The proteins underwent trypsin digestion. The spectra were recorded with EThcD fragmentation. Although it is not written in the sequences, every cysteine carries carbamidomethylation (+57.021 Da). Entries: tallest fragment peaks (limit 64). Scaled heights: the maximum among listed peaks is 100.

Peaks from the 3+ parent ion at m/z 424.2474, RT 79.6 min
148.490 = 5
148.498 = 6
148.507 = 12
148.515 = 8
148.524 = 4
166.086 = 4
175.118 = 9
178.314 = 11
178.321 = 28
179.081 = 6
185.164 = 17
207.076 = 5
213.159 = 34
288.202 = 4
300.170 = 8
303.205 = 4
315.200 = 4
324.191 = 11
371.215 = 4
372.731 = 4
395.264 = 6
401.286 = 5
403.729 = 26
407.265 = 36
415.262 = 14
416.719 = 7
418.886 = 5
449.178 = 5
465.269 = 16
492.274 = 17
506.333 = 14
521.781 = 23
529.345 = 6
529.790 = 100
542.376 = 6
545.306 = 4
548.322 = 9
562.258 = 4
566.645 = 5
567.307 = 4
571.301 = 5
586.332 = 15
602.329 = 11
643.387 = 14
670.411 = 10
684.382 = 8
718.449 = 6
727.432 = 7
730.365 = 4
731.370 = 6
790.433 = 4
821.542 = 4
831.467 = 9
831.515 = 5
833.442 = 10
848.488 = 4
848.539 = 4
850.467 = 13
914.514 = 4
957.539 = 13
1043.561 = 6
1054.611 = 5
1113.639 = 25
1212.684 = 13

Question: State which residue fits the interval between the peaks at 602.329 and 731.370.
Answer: With a residue mass of 129.043, glutamate (E) matches the gap of 129.041.

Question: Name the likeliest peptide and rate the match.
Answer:
  VIEWGELIRR 99%

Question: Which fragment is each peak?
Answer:
175.118,y_1
465.269,y_7++
529.790,y_8++
586.332,y_9++
315.200,z_2
670.411,z_5
727.432,z_6
521.781,z_8++
213.159,b_2
545.306,c_4
602.329,c_5
731.370,c_6
957.539,c_8
1113.639,c_9
542.376,z_4+H
914.514,z_7+H
1043.561,z_8+H
324.191,b_3-H2O
730.365,c_6-H
185.164,a_2

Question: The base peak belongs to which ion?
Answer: m/z 529.790: y_8++, the last 8 residues (EWGELIRR), charge 2+.

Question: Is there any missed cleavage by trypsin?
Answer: No cut occurred after R9, so the count is 1.

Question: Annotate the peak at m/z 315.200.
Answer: That peak, m/z 315.200, is z_2: the last 2 residues (RR), charge 1+.

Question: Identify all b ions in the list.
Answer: b2.